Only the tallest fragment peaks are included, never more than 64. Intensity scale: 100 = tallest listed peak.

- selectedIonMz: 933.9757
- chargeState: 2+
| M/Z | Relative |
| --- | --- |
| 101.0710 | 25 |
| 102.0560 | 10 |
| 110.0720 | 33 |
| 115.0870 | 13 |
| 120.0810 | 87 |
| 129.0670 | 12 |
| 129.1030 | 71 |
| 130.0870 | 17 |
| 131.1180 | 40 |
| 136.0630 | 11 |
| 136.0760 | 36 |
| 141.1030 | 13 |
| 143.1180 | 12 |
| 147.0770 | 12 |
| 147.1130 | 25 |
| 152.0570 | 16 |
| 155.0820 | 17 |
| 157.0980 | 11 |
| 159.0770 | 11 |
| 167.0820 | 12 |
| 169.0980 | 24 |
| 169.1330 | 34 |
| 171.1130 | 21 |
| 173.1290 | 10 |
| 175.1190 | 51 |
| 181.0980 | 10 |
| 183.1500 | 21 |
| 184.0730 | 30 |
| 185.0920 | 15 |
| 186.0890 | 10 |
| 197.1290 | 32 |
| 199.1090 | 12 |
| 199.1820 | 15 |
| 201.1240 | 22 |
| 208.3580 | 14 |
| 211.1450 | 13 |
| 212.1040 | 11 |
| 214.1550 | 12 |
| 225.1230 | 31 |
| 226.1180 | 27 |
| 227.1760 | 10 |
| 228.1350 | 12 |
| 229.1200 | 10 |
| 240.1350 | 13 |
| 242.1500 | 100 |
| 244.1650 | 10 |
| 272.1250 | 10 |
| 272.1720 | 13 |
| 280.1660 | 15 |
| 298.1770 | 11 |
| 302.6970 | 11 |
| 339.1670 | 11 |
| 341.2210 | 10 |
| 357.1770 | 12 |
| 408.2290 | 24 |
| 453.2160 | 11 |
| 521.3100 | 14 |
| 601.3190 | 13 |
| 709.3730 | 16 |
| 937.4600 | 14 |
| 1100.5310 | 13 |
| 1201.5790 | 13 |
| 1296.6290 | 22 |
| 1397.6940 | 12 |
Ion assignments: 242.1500 is b2, 120.0810 is F immonium, 129.1030 is y1-H2O, 136.0760 is Y immonium, 225.1230 is b2-NH3, 101.0710 is Q immonium, 147.1130 is y1, 408.2290 is y4, 130.0870 is y1-NH3, 709.3730 is y7, 280.1660 is PVT-H2O internal, 937.4600 is y9, 521.3100 is y5, 1201.5790 is y11, 1100.5310 is y10, 228.1350 is IGG internal, 357.1770 is QLD internal, 214.1550 is a2, 1397.6940 is y13, 298.1770 is PVT internal
Best hit: IQLDPVTYNNGMIGGFK, 98%
Theoretical neutral mass: 1865.9346 Da
Backbone bonds with an ion: 9 of 16
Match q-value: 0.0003
Protein match: Mitochondrial phosphate carrier protein (NCU05390, Q1K8S4)
Position in protein: 57-73
Precursor neutral mass: 1865.937 Da
Order not fixed by the main ion series: I1-Q2, L3-D4, P5-V6, G11-M12, G14-F16

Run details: Material from Neurospora crassa was analysed. Recorded for this sample: strain: FGSC 2489; genotype: wild type; medium: Vogel's salts, pre-grown on 2% sucrose; treatment: glucomannodextrins; dose: 2 mM; time: 2 minute; extract: IMAC phosphopeptide enrichment. The peptides come from proteins digested with trypsin. Acquisition instrument: Q Exactive.